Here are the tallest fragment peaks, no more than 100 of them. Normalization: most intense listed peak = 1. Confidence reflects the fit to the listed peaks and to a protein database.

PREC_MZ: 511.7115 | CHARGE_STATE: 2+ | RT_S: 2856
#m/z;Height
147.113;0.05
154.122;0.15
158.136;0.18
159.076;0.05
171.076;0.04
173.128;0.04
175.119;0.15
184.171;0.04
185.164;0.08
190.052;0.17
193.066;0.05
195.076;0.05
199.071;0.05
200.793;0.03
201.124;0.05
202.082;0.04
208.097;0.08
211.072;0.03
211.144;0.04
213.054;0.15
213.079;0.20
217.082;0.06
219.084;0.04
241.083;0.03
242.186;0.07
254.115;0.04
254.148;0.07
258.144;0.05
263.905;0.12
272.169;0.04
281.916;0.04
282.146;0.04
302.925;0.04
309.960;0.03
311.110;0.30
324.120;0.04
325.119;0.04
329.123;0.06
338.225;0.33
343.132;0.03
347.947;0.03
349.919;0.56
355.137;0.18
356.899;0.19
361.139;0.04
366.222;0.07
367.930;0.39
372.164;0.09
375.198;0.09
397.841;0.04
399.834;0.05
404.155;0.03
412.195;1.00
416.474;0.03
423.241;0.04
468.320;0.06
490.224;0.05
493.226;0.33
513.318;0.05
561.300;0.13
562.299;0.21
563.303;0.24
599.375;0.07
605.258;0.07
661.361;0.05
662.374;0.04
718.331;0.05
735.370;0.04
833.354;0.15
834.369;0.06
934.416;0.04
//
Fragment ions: 175.119: y1 | 375.198: y3 | 490.224: y4 | 605.258: y5 | 718.331: y6 | 833.354: y7 | 190.052: b1 | 241.083: b2-CH4SO
Assignment: (ac)-M(ox)DLDDAER
Assignment confidence: 0.90
Formula: C39H63N11O19S | Matched intensity: 10% | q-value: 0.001 | Protein match: DUF726 domain-containing protein (CHLRE_16g686050v5, A0A2K3CUQ1) | Order not fixed by the main ion series: A6-E7

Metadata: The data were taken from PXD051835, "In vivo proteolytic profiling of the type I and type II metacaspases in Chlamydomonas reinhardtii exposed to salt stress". Sample from Chlamydomonas reinhardtii. Conditions of this sample: material: cells; extract: N-terminal peptides enriched by strong cation exchange; mix: wild type (light label) and metacaspase mutant (heavy label). Proteolysis was carried out with trypsin. Spectra were recorded on Q Exactive HF using HCD fragmentation.